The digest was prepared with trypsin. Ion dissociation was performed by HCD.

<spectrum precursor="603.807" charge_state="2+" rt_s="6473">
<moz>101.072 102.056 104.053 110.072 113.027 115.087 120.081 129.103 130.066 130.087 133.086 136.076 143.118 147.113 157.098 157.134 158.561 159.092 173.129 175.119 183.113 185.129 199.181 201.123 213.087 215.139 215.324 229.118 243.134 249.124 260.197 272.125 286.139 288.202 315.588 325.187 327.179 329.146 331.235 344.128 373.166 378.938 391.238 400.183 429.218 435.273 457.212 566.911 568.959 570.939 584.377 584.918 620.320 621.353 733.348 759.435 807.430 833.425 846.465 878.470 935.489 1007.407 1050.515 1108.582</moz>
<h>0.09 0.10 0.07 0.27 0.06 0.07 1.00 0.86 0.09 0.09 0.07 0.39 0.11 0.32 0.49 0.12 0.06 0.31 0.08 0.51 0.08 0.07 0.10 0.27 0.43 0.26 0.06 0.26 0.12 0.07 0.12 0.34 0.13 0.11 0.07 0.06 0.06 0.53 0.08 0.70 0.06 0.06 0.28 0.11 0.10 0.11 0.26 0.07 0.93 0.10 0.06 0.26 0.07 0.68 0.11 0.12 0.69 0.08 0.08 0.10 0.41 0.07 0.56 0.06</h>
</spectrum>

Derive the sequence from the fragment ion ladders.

Precursor m/z 603.807, charge 2+, neutral mass 1205.599 Da.

From a start of water plus a proton (19.018), the y ions read from the C-terminal end:
y1 175.119: +156.101 = R
y2 288.202: +113.083 = L/I
y3 435.273: +147.071 = F
y4 621.353: +186.080 = W
y5 807.430: +186.077 = W
y6 878.470: +71.040 = A
y7 935.489: +57.019 = G
y8 1050.515: +115.026 = D
MH+ - last y ion: 156.09 = a gap that may be R, or G + V (this step gives no order)

b series | from N-terminus | start H+ (1.007):
b? 157.098: +156.091 = a gap that may be R, or G + V (this step gives no order)
b? 272.125: +115.027 = D
b? 329.146: +57.021 = G
b? 400.183: +71.037 = A

Partial sequence: [gap 156.091]DGAWWFLR. Read L as L or I.

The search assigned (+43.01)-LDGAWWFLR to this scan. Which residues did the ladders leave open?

156.091 Da is (+43.01)-L, whose residues add up to 156.090.
The peptide's calculated mass is 1205.598 Da.

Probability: 0.99
Fragment assignments:
175.119  y1
288.202  y2
435.273  y3
621.353  y4
807.430  y5
878.470  y6
935.489  y7
1050.515  y8
157.098  b1
272.125  b2
329.146  b3
400.183  b4
129.103  a1
373.166  int WW
120.081  immonium F
159.092  immonium W